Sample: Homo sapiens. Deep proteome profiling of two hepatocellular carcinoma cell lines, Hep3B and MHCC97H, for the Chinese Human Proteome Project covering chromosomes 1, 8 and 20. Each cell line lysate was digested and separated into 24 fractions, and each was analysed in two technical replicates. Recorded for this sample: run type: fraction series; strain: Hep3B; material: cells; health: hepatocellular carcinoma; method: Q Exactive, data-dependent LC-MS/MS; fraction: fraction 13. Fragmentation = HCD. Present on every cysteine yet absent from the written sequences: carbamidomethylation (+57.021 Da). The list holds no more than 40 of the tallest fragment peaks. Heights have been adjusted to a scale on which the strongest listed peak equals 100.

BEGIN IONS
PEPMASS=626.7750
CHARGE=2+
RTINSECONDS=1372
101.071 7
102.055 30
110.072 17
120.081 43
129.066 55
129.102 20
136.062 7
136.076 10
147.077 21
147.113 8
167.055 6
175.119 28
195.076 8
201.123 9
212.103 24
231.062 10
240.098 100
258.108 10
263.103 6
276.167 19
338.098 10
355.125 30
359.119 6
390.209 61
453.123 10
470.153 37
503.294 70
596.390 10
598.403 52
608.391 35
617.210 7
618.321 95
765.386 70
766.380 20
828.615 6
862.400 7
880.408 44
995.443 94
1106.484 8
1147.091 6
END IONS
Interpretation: EQDDFDINTR
How sure: 0.99
PTMs: none | Formula: C51H77N15O22 | Matched intensity: 69% | Bonds covered: 8 of 9 | Precursor neutral mass: 1251.535 Da | Residues the ladder does not order: E1-Q2
Peak labels: 240.098 is b2-H2O+; 618.321 is y5+; 995.443 is y8+; 765.386 is y6+; 503.294 is y4+; 390.209 is y3+; 880.408 is y7+; 120.081 is imm(F); 470.153 is b4-H2O+; 102.055 is a1+; 355.125 is b3-H2O+; 175.119 is y1+; 276.167 is y2+; 231.062 is DD internal; 258.108 is b2+; 1106.484 is y9-NH3+; 101.071 is imm(Q); 862.400 is y7-H2O+; 263.103 is DF internal; 359.119 is QDD internal